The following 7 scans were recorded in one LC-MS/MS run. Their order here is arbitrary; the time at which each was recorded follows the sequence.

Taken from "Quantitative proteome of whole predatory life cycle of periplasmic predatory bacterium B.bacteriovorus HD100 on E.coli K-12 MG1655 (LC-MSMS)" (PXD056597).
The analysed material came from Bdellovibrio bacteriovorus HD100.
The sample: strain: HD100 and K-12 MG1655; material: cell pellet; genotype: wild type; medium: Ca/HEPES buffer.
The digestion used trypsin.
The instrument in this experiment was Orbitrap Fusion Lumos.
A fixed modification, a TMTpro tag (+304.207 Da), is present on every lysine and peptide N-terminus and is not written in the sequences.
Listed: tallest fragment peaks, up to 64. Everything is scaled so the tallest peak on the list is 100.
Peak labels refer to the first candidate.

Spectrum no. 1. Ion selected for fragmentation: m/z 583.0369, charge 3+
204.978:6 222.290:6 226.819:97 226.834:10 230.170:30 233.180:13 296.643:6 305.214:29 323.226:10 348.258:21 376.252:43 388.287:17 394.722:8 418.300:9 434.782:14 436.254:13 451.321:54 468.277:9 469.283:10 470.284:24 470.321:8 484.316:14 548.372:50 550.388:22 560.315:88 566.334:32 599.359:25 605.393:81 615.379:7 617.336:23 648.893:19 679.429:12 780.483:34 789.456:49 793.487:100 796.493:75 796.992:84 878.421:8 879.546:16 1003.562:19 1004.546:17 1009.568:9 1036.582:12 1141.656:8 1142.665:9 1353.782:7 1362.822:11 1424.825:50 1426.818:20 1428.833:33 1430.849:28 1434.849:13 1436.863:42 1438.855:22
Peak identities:
451.321  y(1) +K
550.388  y(2) +V
679.429  y(3) +E
780.483  y(4) +T
879.546  y(5) +V
436.254  b(1) +M
434.782  b(2)(2+) +K
484.316  b(3)(2+) +V
599.359  b(5)(2+) +TE
648.893  b(6)(2+) +V
305.214  whole tag
Candidate: MKVTEVK
Estimated confidence: 0.99
Eluted at 54.0 min

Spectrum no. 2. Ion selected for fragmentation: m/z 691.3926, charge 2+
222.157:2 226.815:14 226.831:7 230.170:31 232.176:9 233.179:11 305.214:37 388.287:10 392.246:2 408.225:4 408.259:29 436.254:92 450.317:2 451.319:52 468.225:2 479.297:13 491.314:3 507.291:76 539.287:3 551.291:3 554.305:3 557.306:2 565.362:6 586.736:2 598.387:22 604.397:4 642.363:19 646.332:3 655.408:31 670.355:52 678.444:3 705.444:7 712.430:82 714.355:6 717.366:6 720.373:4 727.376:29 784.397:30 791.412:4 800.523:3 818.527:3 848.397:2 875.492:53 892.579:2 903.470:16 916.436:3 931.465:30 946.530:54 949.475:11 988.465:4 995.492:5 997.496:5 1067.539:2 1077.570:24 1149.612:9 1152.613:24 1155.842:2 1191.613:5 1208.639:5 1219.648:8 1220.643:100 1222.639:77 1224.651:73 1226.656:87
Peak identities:
451.319  y(1) +K
598.387  y(2) +F
655.408  y(3) +G
712.430  y(4) +G
875.492  y(5) +Y
946.530  y(6) +A
436.254  b(1) +M
507.291  b(2) +A
670.355  b(3) +Y
727.376  b(4) +G
784.397  b(5) +G
931.465  b(6) +F
408.259  a(1)
479.297  a(2)
642.363  a(3)
903.470  a(6)
305.214  whole tag
Candidate: MAYGGFK
Estimated confidence: 0.99
Another precursor seems to contribute: SVLTINK/2 at m/z 691.95, with b(2) 491.314, y(2) 565.362, b(3) 604.397, y(3) 678.444, b(4) 705.444, b(5) 818.527, y(5) 892.579
Eluted at 62.5 min

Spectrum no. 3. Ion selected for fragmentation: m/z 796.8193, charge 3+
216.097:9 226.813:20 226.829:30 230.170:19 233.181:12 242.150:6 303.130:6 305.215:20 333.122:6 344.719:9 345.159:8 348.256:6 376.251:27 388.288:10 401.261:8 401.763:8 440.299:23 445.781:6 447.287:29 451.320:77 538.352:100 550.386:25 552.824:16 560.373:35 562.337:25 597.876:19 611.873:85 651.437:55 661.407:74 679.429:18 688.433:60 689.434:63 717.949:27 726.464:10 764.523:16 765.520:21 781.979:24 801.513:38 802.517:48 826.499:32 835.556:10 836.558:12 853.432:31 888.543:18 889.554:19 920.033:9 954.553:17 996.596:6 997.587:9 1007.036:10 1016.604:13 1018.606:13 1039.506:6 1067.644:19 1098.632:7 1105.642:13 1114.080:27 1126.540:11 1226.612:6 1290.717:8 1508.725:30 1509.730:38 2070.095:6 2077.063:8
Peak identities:
451.320  y(1) +K
550.386  y(2) +V
679.429  y(3) +E
826.499  y(4) +F
954.553  y(5) +Q
1067.644  y(6) +L
562.337  b(6)(2+)
611.873  b(7)(2+) +V
661.407  b(8)(2+) +V
717.949  b(9)(2+) +L
781.979  b(10)(2+) +Q
920.033  b(12)(2+) +FE
216.097  int AGS
305.215  whole tag
Candidate: KNAGSGVVLQFEVK
Estimated confidence: 0.99
Eluted at 71.7 min

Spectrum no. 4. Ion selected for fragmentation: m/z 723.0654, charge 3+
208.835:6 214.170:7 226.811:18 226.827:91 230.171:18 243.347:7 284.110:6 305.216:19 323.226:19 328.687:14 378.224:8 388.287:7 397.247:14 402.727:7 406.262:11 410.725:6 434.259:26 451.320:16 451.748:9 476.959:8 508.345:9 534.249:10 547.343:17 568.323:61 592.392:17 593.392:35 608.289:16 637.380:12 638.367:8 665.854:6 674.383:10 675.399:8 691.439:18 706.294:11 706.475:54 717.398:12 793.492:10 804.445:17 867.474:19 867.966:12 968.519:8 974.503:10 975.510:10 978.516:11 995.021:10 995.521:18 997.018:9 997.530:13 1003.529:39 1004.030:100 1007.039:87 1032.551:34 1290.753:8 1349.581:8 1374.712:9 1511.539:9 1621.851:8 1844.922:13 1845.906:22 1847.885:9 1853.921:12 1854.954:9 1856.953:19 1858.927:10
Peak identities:
451.320  y(1) +K
508.345  y(2) +G
637.380  y(3) +E
793.492  y(4) +R
397.247  y(4)(2+)
568.323  y(7)(2+) +LND
867.474  y(12)(2+)
434.259  b(1) +E
547.343  b(2) +I
675.399  b(3) +Q
804.445  b(4) +E
1032.551  b(6) +ID
1374.712  b(9) +LND
406.262  a(1)
717.398  prec-NH3(3+)
305.216  whole tag
Candidate: EIQEIDLNDREGK
Estimated confidence: 0.99
Eluted at 57.5 min

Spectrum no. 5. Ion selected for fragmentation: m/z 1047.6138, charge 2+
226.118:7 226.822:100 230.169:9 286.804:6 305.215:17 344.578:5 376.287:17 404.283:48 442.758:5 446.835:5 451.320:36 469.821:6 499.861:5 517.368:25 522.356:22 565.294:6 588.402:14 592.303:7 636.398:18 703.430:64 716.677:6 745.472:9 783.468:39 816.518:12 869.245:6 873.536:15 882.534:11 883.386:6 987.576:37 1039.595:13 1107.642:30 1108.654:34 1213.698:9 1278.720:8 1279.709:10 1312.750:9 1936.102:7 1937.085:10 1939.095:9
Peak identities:
451.320  y(1) +K
522.356  y(2) +A
636.398  y(3) +N
783.468  y(4) +F
882.534  y(5) +V
1107.642  y(7) +PQ
1278.720  y(9) +GN
404.283  b(1) +V
517.368  b(2) +L
588.402  b(3) +A
703.430  b(4) +D
816.518  b(5) +I
873.536  b(6) +G
987.576  b(7) +N
376.287  a(1)
226.118  int PQ
305.215  whole tag
1108.654  y(7)+i
Candidate: VLADIGNPQVFNAK
Estimated confidence: 0.99
Eluted at 82.3 min

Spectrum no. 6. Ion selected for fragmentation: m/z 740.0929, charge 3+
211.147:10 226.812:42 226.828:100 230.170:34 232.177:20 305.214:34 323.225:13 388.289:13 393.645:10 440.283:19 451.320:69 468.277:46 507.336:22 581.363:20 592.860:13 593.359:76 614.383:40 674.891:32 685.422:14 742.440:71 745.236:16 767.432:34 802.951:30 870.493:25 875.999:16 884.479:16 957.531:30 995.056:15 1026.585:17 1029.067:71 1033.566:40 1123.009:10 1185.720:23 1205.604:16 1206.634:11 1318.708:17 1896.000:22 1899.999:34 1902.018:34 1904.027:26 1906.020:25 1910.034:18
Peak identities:
451.320  y(1) +K
614.383  y(2) +Y
685.422  y(3) +A
742.440  y(4) +G
870.493  y(5) +Q
1033.566  y(6) +Y
1205.604  y(8) +GD
875.999  y(10)(2+) +LK
468.277  b(1) +Y
581.363  b(2) +L
507.336  b(3)(2+) +K
1185.720  b(5) +GD
593.359  b(5)(2+)
674.891  b(6)(2+) +Y
767.432  b(8)(2+) +QG
802.951  b(9)(2+) +A
884.479  b(10)(2+) +Y
440.283  a(1)
305.214  whole tag
Candidate: YLKGDYQGAYK
Estimated confidence: 0.99
Eluted at 58.0 min

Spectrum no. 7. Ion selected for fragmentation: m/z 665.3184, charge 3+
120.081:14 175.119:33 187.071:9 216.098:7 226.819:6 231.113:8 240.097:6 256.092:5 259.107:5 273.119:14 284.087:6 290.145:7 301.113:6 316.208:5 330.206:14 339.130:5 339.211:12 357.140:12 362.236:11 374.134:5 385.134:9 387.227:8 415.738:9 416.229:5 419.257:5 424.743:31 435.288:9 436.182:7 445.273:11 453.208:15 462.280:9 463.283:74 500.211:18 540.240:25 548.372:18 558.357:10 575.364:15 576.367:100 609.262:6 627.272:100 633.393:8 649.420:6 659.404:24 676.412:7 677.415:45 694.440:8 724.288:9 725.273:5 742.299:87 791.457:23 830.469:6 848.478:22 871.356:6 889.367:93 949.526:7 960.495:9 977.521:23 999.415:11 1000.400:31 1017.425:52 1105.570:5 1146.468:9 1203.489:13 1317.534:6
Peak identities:
175.119  y(1) +R
290.145  y(2) +D
453.208  y(3) +Y
540.240  y(4) +S
627.272  y(5) +S
742.299  y(6) +D
889.367  y(7) +F
1017.425  y(8) +Q
1146.468  y(9) +E
1203.489  y(10) +G
1317.534  y(11) +N
362.236  b(1) +G
463.283  b(2) +T
576.367  b(3) +L
677.415  b(4) +T
791.457  b(5) +N
848.478  b(6) +G
977.521  b(7) +E
1105.570  b(8) +Q
273.119  y(2)-NH3
436.182  y(3)-NH3
609.262  y(5)-H2O
724.288  y(6)-H2O
725.273  y(6)-NH3
871.356  y(7)-H2O
999.415  y(8)-H2O
1000.400  y(8)-NH3
500.211  y(8)-H2O(2+)
445.273  b(2)-H2O
558.357  b(3)-H2O
659.404  b(4)-H2O
830.469  b(6)-H2O
960.495  b(7)-NH3
435.288  a(2)
548.372  a(3)
649.420  a(4)
949.526  a(7)
187.071  int GE
216.098  int TN
301.113  int NGE
120.081  immonium F
Candidate: GTLTNGEQFDSSYDR
Estimated confidence: 0.99
Eluted at 51.6 min